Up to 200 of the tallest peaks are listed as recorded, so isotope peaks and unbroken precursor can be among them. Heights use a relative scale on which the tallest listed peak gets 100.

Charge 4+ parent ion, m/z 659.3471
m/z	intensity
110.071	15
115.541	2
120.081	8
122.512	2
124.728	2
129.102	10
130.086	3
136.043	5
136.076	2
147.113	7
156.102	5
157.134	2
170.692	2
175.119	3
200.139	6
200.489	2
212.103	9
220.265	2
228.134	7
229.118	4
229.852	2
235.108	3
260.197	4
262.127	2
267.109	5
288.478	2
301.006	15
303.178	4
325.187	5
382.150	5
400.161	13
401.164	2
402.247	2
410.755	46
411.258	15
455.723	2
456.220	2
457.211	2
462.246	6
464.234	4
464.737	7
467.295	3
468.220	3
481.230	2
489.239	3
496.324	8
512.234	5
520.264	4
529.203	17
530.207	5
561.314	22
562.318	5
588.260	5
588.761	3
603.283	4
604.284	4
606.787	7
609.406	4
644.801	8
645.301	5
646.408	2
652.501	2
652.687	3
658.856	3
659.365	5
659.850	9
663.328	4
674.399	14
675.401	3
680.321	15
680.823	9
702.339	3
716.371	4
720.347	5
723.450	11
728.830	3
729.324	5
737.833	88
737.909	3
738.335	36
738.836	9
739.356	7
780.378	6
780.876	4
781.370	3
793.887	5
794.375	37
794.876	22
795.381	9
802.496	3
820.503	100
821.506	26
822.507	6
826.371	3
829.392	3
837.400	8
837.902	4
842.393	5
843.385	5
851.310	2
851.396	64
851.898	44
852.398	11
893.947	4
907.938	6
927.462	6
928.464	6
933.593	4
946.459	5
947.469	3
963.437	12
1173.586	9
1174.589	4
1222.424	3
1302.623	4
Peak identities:
147.113	y1
260.197	y2
496.324	y4
609.406	y5
723.450	y6
820.503	y7
410.755	y7(2+)
933.593	y8
467.295	y8(2+)
400.161	b3
529.203	b4
826.371	b6
963.437	b7
588.260	b9(2+)
644.801	b10(2+)
680.321	b11(2+)
737.833	b12(2+)
794.375	b13(2+)
851.396	b14(2+)
907.938	b15(2+)
129.102	y1-H2O
130.086	y1-NH3
382.150	b3-H2O
728.830	b12-H2O(2+)
729.324	b12-NH3(2+)
842.393	b14-H2O(2+)
235.108	a2
200.139	internal LN-CO
212.103	internal PN
228.134	internal LN
229.118	internal DL
267.109	internal HE
325.187	internal NIP
462.246	internal PNLH
512.234	internal PDLAD
561.314	internal PNLHV
674.399	internal PNLHVI
110.071	Imm-H
120.081	Imm-F
401.164	b3+i
411.258	y7(2+)+i
530.207	b4+i
562.318	internal PNLHV+i
588.761	b9(2+)+i
645.301	b10(2+)+i
675.401	internal PNLHVI+i
680.823	b11(2+)+i
738.335	b12(2+)+i
738.836	b12(2+)+2i
794.876	b13(2+)+i
795.381	b13(2+)+2i
821.506	y7+i
822.507	y7+2i
851.898	b14(2+)+i
852.398	b14(2+)+2i
Possible peptides:
1) DFHEPK(lac)HPDLADLNIPNLHVIK: very likely, 90%
Elemental formula: C120H184N32O35; Precursor mass error: -0.3 ppm; Bonds covered: 16 of 21; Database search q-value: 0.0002; Precursor neutral mass: 2633.359 Da; Order not shown by the fragments: D1-H3, P5-K6, P8-D9, H19-V20

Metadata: Species of origin: Frankliniella sp. BIOUG14947-G11. Recorded for this sample: material: whole insect; extract: anti-lactyllysine immunoaffinity enrichment. enzyme=trypsin. The peptide ions were fragmented by HCD; the mass spectrometer was Q Exactive HF.